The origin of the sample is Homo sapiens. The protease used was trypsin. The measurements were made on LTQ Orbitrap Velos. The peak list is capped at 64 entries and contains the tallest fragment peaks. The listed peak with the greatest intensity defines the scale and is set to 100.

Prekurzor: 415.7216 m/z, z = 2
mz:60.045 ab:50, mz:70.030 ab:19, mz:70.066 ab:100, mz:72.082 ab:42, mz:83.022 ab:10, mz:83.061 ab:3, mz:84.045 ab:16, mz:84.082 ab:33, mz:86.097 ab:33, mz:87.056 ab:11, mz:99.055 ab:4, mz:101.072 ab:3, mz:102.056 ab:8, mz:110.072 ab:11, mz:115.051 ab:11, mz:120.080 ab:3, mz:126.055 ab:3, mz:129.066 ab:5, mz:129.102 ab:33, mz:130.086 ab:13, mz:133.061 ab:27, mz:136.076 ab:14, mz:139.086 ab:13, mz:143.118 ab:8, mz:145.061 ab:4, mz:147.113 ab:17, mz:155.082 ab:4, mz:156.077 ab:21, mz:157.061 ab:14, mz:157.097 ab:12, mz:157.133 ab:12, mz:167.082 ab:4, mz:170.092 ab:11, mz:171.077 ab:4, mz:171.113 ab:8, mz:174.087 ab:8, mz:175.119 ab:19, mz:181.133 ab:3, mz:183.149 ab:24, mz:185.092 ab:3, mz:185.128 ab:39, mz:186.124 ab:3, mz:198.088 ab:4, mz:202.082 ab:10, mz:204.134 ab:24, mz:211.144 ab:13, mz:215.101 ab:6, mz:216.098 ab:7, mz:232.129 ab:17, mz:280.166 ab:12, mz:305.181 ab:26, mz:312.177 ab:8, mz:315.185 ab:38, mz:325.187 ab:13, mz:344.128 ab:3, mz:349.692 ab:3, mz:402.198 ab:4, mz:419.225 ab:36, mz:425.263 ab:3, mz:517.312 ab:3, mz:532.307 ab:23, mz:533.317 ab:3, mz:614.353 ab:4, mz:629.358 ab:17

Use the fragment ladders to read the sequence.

In neutral form, the 2+ precursor at m/z 415.7216 has a mass of 829.429 Da.

The y series is read from the C-terminus and starts from water plus a proton (19.018):
y1 147.113: +128.095 = K
y2 204.134: +57.021 = G
y3 305.181: +101.047 = T
y4 419.225: +114.044 = N
y5 532.307: +113.082 = L/I
y6 629.358: +97.051 = P
Gap from the last y ion to MH+: 201.08 = a gap, perhaps N + S

b series, N-terminal end first, starting from the mass of a proton (1.007):
b? 115.051: +114.044 = maybe N, or G + G
b? 202.082: +87.031 = S

These singly charged ions give only part of the sequence: <gap 114.044>SPLNTGK. L is written for L/I.

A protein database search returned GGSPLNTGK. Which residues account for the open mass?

114.044 = GG (calculated 114.043)
Its calculated mass is 829.429 Da, and the precursor gives 829.429.

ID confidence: secure, 99%
Ion assignments:
  60.045 imm(S)
  70.066 imm(P)
  84.082 imm(K-NH3)
  86.097 imm(L/I)
  87.056 a2
  115.051 b2
  129.102 y1-H2O
  130.086 y1-NH3
  147.113 y1
  174.087 a3
  186.124 y2-H2O
  202.082 b3
  204.134 y2
  305.181 y3
  315.185 y6²⁺
  325.187 int(PLN)
  349.692 y7-H2O²⁺
  402.198 y4-NH3
  419.225 y4
  532.307 y5
  629.358 y6